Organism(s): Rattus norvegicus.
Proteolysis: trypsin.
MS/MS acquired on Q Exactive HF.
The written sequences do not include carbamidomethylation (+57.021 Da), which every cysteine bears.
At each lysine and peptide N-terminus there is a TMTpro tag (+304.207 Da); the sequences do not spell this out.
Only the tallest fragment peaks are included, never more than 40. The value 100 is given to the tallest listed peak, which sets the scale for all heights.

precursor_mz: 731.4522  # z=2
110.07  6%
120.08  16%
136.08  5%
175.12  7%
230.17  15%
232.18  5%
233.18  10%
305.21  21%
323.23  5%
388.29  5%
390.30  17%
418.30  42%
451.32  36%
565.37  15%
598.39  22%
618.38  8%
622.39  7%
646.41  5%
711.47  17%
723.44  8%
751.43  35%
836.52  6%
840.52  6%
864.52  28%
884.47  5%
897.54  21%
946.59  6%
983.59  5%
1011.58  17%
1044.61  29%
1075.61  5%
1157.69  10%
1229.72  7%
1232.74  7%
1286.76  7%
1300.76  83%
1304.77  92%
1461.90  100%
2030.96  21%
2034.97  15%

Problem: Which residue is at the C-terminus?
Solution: K (lysine).

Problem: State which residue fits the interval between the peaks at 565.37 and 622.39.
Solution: That is a gap of 57.02, so it matches glycine (G) (residue mass 57.02).

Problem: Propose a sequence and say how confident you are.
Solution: LFGELFK, 0.99

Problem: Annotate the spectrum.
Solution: 1461.90: precursor, 418.30: b1, 451.32: y1, 751.43: b4, 1044.61: y6, 864.52: b5, 598.39: y2, 897.54: y5, 305.21: tag ion, 390.30: a1, 711.47: y3, 1011.58: b6, 120.08: imm F, 565.37: b2, 723.44: a4, 622.39: b3, 840.52: y4, 836.52: a5, 983.59: a6

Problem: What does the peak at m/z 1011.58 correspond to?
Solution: mz=1011.58; ion=b6; description=the first 6 residues (LFGELF), charge 1+